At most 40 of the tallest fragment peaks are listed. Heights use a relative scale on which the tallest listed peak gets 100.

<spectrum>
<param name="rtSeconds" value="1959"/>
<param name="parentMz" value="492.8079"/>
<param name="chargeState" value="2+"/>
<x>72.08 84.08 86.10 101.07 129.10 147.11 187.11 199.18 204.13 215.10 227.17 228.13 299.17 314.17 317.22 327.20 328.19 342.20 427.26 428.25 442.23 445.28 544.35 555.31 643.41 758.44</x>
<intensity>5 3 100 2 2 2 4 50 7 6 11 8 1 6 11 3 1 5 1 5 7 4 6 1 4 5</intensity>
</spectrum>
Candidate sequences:
1. LLDVVQIGK [0.99]
Modified residues: none; Chemical formula: C45H81N11O13; Precursor error: -0.3 ppm; Matched intensity: 99%; Observed mass: 983.601 Da; Order not shown by the fragments: none
Fragment assignments: 147.11 is y1, 204.13 is y2, 317.22 is y3, 445.28 is y4, 544.35 is y5, 643.41 is y6, 758.44 is y7, 227.17 is b2, 342.20 is b3, 129.10 is y1-H2O, 187.11 is y2-NH3, 428.25 is y4-NH3, 427.26 is y8-H2O++, 199.18 is a2, 215.10 is internal DV, 228.13 is internal VQ, 299.17 is internal QIG, 314.17 is internal DVV, 327.20 is internal VVQ, 442.23 is internal DVVQ, 72.08 is V immonium, 84.08 is K-NH3 immonium, 86.10 is L/I immonium, 101.07 is Q immonium

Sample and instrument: Digestion: trypsin. The peptides were measured on Q Exactive.